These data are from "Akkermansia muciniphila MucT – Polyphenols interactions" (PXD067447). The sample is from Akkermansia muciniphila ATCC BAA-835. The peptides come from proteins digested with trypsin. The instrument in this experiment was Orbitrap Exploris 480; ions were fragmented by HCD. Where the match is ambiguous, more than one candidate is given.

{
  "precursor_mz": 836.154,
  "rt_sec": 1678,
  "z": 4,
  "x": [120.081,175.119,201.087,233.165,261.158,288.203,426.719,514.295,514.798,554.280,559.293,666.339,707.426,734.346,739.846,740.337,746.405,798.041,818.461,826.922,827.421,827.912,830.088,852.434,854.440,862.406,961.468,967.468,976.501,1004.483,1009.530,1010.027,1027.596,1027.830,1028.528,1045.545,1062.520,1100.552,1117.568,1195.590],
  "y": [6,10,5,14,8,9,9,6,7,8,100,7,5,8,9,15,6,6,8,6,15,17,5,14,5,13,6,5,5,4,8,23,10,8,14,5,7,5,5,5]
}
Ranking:
  LFADYYKTHEAQAEVDKAAQTVQETNNTR	about even
Measured neutral mass: 3340.587 Da
Fragment matches:
- imm(F), 120.08
- y1+, 175.12
- a2+, 233.17
- b2+, 261.16
- y6+, 734.35
- b22+++, 827.42
- y7+, 862.41
- y8+, 961.47
- y27+++, 1027.83
- y9+, 1062.52